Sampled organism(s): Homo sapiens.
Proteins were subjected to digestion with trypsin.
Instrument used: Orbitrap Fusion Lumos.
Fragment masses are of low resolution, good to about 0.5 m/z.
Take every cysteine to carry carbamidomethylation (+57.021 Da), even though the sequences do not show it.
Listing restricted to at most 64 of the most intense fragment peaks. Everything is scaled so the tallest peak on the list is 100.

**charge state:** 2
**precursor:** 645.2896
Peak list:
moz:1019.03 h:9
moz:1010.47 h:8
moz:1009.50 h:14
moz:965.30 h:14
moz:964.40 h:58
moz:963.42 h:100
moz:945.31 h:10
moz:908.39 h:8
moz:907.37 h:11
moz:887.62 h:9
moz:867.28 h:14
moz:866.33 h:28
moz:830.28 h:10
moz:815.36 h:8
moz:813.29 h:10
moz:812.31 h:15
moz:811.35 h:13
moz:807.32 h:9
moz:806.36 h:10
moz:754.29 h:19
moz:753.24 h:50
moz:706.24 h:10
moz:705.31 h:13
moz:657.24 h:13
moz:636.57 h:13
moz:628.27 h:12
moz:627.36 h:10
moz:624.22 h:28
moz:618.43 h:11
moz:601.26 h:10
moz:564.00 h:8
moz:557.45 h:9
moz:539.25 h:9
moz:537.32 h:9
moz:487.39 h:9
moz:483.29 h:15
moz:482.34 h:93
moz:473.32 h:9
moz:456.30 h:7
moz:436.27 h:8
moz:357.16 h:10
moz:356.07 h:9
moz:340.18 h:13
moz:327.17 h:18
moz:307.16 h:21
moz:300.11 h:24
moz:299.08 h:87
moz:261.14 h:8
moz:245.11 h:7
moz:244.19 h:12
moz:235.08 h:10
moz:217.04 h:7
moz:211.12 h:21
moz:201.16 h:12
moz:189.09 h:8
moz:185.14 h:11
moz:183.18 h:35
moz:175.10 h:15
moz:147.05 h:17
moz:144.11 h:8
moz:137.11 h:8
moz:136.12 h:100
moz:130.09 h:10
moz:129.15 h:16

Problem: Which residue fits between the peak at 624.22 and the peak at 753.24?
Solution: The gap comes to 129.02. The residue that fits is glutamate (E), residue mass 129.04.

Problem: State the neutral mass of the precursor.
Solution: 1288.565 Da [(m/z − 1.00728) × 2].

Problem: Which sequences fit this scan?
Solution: YYPLESTECK
Confidence in the match: 99%
Alternative assignments: -

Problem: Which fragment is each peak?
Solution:
* 129.15 = y1-H2O
* 147.05 = y1
* 299.08 = a2
* 307.16 = y2
* 327.17 = b2
* 436.27 = y3
* 482.34 = y8++
* 537.32 = b4 or y4
* 564.00 = y9++
* 624.22 = y5
* 753.24 = y6
* 754.29 = y6 isotope
* 866.33 = y7
* 867.28 = y7 isotope
* 963.42 = y8
* 964.40 = y8 isotope

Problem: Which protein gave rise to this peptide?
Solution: Cysteine-rich protein 2-binding protein (KAT14, Q9H8E8), residues 764 to 773.